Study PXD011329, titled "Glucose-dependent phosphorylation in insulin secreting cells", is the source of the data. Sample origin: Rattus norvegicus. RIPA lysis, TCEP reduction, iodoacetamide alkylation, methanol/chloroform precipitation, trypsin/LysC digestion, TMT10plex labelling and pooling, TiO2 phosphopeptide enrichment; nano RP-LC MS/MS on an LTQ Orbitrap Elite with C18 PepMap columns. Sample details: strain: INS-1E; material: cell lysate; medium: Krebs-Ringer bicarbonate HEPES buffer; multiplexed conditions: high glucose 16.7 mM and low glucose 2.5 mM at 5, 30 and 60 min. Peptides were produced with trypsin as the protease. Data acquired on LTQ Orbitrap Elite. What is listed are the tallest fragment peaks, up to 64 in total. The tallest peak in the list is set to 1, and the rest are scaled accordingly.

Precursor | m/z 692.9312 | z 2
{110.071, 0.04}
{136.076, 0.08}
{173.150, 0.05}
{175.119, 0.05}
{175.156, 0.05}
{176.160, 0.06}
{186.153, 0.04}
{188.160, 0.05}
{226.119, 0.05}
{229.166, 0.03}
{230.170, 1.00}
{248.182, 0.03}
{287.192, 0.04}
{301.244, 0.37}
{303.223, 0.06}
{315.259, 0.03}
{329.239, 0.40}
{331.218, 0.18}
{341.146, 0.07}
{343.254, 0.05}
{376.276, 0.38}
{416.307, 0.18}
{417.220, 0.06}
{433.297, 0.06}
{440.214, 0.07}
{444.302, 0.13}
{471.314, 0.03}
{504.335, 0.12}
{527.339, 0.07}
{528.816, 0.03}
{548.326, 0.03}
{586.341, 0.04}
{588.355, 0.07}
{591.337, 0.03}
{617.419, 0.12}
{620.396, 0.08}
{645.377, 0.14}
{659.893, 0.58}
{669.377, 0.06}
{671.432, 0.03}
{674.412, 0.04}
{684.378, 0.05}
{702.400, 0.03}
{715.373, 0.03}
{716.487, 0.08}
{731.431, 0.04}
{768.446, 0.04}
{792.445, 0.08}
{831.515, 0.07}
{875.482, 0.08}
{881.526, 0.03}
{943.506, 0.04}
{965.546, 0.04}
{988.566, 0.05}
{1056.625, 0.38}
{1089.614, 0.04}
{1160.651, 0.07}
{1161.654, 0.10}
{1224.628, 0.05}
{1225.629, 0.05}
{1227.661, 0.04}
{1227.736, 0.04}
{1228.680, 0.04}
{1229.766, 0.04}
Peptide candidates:
- [TMT6plex]-VPQDVLQK[TMT6plex] (0.99)
Chemical formula: C57[13C]8H111N13[15N]2O17; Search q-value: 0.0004; Precursor neutral mass: 1383.848 Da; Order not shown by the fragments: P2-Q3
Labelled peaks: tag ion (230.170) | a1 (301.244) | b1 (329.239) | internal PQD (341.146) | y1 (376.276) | internal PQDV (440.214) | y2 (504.335) | y7++ (528.816) | y3 (617.419) | b4 (669.377) | y4 (716.487) | b5 (768.446) | y5 (831.515) | b6 (881.526) | y7 (1056.625)